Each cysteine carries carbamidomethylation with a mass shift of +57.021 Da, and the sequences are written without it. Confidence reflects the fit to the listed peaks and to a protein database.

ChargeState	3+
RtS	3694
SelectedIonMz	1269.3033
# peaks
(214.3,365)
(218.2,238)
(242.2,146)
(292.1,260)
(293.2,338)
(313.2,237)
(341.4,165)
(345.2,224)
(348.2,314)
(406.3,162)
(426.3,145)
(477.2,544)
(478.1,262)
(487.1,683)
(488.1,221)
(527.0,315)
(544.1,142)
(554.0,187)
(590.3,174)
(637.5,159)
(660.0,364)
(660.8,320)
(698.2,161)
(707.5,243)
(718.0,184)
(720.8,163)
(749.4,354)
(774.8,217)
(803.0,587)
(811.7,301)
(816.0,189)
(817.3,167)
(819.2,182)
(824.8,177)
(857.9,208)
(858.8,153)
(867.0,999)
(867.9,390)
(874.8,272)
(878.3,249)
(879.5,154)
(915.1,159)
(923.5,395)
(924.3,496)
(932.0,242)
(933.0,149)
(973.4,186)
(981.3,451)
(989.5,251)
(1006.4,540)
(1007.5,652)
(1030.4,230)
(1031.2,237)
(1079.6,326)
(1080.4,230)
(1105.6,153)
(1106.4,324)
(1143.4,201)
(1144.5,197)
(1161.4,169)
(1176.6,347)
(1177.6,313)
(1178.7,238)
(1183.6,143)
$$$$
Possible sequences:
  LAYEINDFRDGFYQIVNVQSDAAAVQEFDRLAK, confident, 99%
Mods: none
Chemical formula: C171H257N45O54
Monoisotopic mass: 3804.8748 Da
Precursor error: +3.5 ppm
Share of listed intensity explained: 49%
Cleavages seen: 19 of 32
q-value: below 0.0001
Species: Bacillus subtilis
Ions assigned: 218.2 [y2]; 313.2 [y3-18]; 348.2 [b3]; 477.2 [b4]; 487.1 [y4]; 488.1 [y4 13C]; 590.3 [b5]; 660.0 [y12^2]; 749.4 [y6]; 803.0 [b13^2]; 867.0 [b14^2]; 874.8 [y16^2]; 878.3 [y7]; 923.5 [b15^2]; 932.0 [y17^2]; 973.4 [b16^2]; 981.3 [y18^2]; 989.5 [y8-17]; 1006.4 [y8]; 1079.6 [b18^2]; 1105.6 [y9]; 1143.4 [b19^2]; 1176.6 [y10]; 1177.6 [y10 13C]; 1183.6 [y21^2]

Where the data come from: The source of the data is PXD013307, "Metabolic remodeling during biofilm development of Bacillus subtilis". Source species: Bacillus subtilis subsp. subtilis NCIB 3610 = ATCC 6051 = DSM 10. The sample: strain: NCIB 3610; material: pellicle biofilm cells; time: 32 h. Cleaved with trypsin. Fragmentation type: HCD. MS2 resolution: low (0.5 m/z tolerance).